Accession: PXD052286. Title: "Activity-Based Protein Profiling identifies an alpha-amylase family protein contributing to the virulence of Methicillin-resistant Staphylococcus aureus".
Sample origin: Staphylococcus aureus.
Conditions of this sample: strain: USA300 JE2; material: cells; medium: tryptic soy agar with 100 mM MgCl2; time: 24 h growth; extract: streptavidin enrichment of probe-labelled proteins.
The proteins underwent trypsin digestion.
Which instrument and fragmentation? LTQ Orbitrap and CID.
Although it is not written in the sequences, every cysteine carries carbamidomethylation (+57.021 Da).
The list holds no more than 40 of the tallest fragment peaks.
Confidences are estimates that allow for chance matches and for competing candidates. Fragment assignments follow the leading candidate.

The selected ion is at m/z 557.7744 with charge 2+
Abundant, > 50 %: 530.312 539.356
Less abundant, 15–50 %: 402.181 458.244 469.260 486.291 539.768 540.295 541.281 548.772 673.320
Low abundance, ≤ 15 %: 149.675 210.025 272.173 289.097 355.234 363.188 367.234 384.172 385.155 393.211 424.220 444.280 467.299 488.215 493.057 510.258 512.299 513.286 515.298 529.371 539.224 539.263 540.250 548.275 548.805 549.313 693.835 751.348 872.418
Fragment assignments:
363.188  y3
510.258  y4
673.320  y5
872.418  y7
424.220  b4-H2O
548.772  prec-H2O 2+
Rank 1: EIAQYFTDK
Confidence in the match: fairly high
Lower-ranked matches: none
Mods: none
Elemental formula: C51H75N11O17
Calculated monoisotopic mass: 1113.5342 Da
Error: +0.0 ppm
Backbone bonds with an ion: 4 of 8
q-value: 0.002
Protein: Thiamine-phosphate synthase (thiE, P66918)
Taxon: Staphylococcus aureus
Order not shown by the fragments: E1-I2, A3-Q4, T7-K9